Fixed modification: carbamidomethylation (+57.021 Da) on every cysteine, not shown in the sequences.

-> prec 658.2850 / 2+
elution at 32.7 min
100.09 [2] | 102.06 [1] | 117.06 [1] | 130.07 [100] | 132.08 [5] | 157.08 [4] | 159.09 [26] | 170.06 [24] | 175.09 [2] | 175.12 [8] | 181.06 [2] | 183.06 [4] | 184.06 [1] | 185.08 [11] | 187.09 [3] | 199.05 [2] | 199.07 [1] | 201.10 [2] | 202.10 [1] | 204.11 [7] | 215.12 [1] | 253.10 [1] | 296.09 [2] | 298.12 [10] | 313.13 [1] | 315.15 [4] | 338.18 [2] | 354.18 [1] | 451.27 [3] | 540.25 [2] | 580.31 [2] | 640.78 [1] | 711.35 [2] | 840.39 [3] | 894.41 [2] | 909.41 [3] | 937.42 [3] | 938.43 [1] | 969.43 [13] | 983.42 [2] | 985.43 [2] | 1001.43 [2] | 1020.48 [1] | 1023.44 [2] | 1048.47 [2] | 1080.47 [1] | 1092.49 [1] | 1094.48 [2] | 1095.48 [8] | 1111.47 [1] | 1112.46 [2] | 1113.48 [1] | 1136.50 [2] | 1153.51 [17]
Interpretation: no peptide assigned
Measured neutral mass: 1314.555 Da

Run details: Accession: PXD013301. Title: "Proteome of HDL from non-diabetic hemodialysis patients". The specimen is from Homo sapiens. Recorded for this sample: material: HDL from plasma; clinical group: healthy control (potential kidney donor). Digestion of the proteins employed trypsin. The spectra were recorded on Q Exactive.